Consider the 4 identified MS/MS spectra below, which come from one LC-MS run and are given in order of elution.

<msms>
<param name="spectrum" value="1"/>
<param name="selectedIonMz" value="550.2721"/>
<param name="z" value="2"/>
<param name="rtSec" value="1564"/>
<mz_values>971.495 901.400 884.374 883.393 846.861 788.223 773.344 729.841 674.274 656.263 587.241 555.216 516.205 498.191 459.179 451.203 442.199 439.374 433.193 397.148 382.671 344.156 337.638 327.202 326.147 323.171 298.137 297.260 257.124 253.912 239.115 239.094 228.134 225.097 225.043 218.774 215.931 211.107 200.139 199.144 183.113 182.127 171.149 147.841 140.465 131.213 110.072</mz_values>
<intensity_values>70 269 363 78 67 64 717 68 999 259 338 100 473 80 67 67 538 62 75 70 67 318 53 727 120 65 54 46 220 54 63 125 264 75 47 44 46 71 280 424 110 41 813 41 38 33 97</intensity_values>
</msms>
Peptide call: VVQVSAGDSHT
P(correct): 0.99
PTMs: none; Taxon: Homo sapiens; Measured neutral mass: 1098.530 Da
Fragment matches: 257.12 -> y2 | 344.16 -> y3 | 459.18 -> y4 | 516.21 -> y5 | 587.24 -> y6 | 674.27 -> y7 | 337.64 -> y7²⁺ | 773.34 -> y8 | 901.40 -> y9 | 451.20 -> y9²⁺ | 199.14 -> b2 | 327.20 -> b3 | 239.12 -> y2-H2O | 326.15 -> y3-H2O | 498.19 -> y5-H2O | 656.26 -> y7-H2O | 883.39 -> y9-H2O | 884.37 -> y9-NH3 | 442.20 -> y9-H2O²⁺ | 171.15 -> a2 | 200.14 -> internal-VQ-CO | 225.10 -> internal-SH | 228.13 -> internal-VQ | 397.15 -> internal-GDSH | 110.07 -> imm H

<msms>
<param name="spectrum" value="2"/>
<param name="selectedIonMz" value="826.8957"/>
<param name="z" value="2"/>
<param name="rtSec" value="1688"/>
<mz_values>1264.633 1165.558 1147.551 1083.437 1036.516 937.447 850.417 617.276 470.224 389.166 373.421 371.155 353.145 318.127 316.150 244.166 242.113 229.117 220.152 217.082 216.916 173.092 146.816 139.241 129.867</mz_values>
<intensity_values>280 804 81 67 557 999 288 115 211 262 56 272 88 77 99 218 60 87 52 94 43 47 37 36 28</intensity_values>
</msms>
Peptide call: ATSEVEVSSTSETTPK
P(correct): 0.90
PTMs: none; Taxon: Homo sapiens; Measured neutral mass: 1651.777 Da
Fragment matches: 244.17 -> y2 | 850.42 -> y8 | 937.45 -> y9 | 1036.52 -> y10 | 1165.56 -> y11 | 1264.63 -> y12 | 173.09 -> b2 | 389.17 -> b4 | 617.28 -> b6 | 1147.55 -> y11-H2O | 242.11 -> b3-H2O | 371.16 -> b4-H2O | 470.22 -> b5-H2O | 217.08 -> internal-SE | 229.12 -> internal-EV | 316.15 -> internal-SEV | 318.13 -> internal-TSE

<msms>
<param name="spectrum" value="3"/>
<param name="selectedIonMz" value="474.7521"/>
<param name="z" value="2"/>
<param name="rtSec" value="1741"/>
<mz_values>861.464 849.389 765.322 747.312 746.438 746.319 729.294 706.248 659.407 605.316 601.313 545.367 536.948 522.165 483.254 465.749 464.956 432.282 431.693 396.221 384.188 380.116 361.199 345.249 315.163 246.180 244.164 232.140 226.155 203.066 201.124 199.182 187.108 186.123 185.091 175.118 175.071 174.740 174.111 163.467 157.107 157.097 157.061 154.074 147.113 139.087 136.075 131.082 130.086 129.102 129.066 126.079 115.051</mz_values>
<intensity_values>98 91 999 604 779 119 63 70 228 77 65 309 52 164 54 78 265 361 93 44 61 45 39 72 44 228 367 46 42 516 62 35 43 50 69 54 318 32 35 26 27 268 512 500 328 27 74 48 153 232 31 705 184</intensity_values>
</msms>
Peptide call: SDSNLSVVK
P(correct): 0.99
PTMs: none; Measured neutral mass: 947.490 Da
Fragment matches: 147.11 -> y1 | 246.18 -> y2 | 345.25 -> y3 | 432.28 -> y4 | 545.37 -> y5 | 659.41 -> y6 | 746.44 -> y7 | 861.46 -> y8 | 203.07 -> b2 | 129.10 -> y1-H2O | 130.09 -> y1-NH3 | 175.07 -> a2 | 465.75 -> precursor-H2O²⁺ | 315.16 -> internal-SNL

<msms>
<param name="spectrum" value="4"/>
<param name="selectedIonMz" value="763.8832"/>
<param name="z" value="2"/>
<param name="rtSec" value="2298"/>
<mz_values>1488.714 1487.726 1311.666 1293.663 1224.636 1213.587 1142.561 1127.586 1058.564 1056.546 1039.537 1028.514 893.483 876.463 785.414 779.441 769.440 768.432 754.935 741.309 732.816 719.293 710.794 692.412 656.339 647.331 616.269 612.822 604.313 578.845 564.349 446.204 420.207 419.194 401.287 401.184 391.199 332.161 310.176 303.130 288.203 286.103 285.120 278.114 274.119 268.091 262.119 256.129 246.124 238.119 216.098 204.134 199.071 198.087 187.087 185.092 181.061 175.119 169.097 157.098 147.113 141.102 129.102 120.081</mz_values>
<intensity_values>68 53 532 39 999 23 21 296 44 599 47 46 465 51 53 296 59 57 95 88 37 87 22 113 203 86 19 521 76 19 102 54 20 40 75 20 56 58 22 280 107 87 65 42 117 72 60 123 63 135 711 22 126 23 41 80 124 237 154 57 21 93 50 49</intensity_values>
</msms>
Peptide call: SQSPAYNSQYLLR
P(correct): 0.99
PTMs: none; Measured neutral mass: 1525.752 Da
Fragment matches: 175.12 -> y1 | 288.20 -> y2 | 401.29 -> y3 | 564.35 -> y4 | 692.41 -> y5 | 779.44 -> y6 | 893.48 -> y7 | 1056.55 -> y8 | 1127.59 -> y9 | 1224.64 -> y10 | 612.82 -> y10²⁺ | 1311.67 -> y11 | 656.34 -> y11²⁺ | 216.10 -> b2 | 303.13 -> b3 | 876.46 -> y7-NH3 | 604.31 -> y10-NH3²⁺ | 1293.66 -> y11-H2O | 647.33 -> y11-H2O²⁺ | 198.09 -> b2-H2O | 199.07 -> b2-NH3 | 285.12 -> b3-H2O | 286.10 -> b3-NH3 | 616.27 -> b6-H2O | 141.10 -> internal-PA-CO | 157.10 -> internal-SP-CO | 169.10 -> internal-PA | 185.09 -> internal-SP | 238.12 -> internal-SPA-H2O | 256.13 -> internal-SPA | 278.11 -> internal-YN | 332.16 -> internal-PAY | 419.19 -> internal-SPAY | 446.20 -> internal-PAYN

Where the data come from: The sample was obtained from Homo sapiens. The data were collected using HCD fragmentation.